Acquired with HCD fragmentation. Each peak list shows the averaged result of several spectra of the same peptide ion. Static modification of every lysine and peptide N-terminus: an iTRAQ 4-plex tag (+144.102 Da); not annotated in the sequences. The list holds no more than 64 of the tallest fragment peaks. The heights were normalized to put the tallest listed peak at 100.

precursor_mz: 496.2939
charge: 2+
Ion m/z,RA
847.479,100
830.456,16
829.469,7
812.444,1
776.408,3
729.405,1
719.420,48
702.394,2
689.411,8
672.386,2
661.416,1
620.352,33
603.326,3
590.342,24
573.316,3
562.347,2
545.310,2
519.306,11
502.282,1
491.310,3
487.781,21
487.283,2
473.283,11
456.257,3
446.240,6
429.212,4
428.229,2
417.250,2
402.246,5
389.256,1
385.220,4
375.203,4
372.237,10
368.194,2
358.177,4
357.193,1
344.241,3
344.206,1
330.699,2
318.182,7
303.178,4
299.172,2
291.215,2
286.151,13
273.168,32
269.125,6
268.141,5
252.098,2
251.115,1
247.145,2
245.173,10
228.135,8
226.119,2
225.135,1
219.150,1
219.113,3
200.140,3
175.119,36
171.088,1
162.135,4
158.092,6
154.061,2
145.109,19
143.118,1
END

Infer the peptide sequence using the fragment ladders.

Precursor at m/z 496.2939 and 2+, hence neutral mass 990.573 Da.

From the C-terminus, the y series, with water plus one proton (19.018) as its origin:
y1 175.119: +156.101 = R
y2 303.178: +128.059 = Q
y3 402.246: +99.068 = V
y4 473.283: +71.037 = A
y5 620.352: +147.069 = F
y6 719.420: +99.068 = V
Taking the last y ion from MH+ leaves 272.16 = Q with the terminal +144.10

Reading the b ions from the N-terminus, with a proton (1.007) as the start:
b1 273.168: +272.161 = Q with the terminal +144.10
b2 372.237: +99.069 = V
b3 519.306: +147.069 = F
b4 590.342: +71.036 = A
b5 689.411: +99.069 = V
Between the last b ion and the whole peptide (MH+ - H2O): 284.16 = possibly Q + R

The spectrum is assigned to QVFAVQR, calculated mass 990.573 Da.

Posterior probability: 99%
Marked peaks: 145.109 -> whole tag, 158.092 -> y1-NH3, 175.119 -> y1, 200.140 -> internal VQ-CO, 219.113 -> internal FA, 219.150 -> internal VF-CO, 228.135 -> internal VQ, 245.173 -> a1, 247.145 -> internal VF, 273.168 -> b1, 286.151 -> y2-NH3, 299.172 -> internal AVQ, 303.178 -> y2, 318.182 -> internal VFA, 344.241 -> a2, 372.237 -> b2, 385.220 -> y3-NH3, 402.246 -> y3, 417.250 -> internal VFAV, 446.240 -> internal FAVQ, 456.257 -> y4-NH3, 473.283 -> y4, 487.781 -> parent-NH3++, 491.310 -> a3, 502.282 -> b3-NH3, 519.306 -> b3, 562.347 -> a4, 573.316 -> b4-NH3, 590.342 -> b4, 603.326 -> y5-NH3, 620.352 -> y5, 661.416 -> a5, 672.386 -> b5-NH3, 689.411 -> b5, 702.394 -> y6-NH3, 719.420 -> y6